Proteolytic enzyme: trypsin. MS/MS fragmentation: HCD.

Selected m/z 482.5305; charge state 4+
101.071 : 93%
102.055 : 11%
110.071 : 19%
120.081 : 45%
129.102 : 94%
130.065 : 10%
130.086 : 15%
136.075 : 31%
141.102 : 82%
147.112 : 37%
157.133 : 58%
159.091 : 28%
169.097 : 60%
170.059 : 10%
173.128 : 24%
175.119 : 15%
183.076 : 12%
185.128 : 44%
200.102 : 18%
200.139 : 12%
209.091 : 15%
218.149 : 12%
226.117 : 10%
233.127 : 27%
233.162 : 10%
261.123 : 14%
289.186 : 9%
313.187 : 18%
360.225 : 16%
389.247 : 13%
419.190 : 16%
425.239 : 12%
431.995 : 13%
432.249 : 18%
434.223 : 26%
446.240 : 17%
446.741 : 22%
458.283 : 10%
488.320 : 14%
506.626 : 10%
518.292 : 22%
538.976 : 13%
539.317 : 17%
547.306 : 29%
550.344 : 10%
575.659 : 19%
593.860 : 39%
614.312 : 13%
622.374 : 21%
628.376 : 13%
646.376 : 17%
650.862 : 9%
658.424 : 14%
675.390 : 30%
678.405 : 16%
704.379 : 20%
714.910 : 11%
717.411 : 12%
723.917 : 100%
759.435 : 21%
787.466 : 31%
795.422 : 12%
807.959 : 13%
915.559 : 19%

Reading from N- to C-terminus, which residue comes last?
Lysine (K)

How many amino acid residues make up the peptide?
It has 19 residues.

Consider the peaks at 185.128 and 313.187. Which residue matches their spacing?
The step is 128.059; glutamine (Q) has residue mass 128.059 and matches it.

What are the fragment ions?
147.11 (y1), 218.15 (y2), 289.19 (y3), 360.23 (y4), 488.32 (y5), 658.42 (y7), 787.47 (y8), 915.56 (y9), 458.28 (y9 2+), 550.34 (y11 2+), 593.86 (y12 2+), 675.39 (y13 2+), 723.92 (y14 2+), 759.44 (y15 2+), 506.63 (y15 3+), 807.96 (y16 2+), 538.98 (y16 3+), 185.13 (b2), 313.19 (b3), 129.10 (y1-H2O), 130.09 (y1-NH3), 200.14 (y2-H2O), 714.91 (y14-H2O 2+), 157.13 (a2), 419.19 (APYS internal), 101.07 (Q immonium), 102.06 (E immonium), 136.08 (Y immonium)

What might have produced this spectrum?
LAQPAPYSAIKEAVKAAAK
Confidence in the match: confident, 99%

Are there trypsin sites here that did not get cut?
The peptide has 2, after K11 and K15.

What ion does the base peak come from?
Assignment for m/z 723.917: y14 2+, i.e. the last 14 residues (PYSAIKEAVKAAAK), charge 2+.

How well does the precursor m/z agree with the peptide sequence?
The calculated m/z is 482.5307, so the error is -0.5 ppm.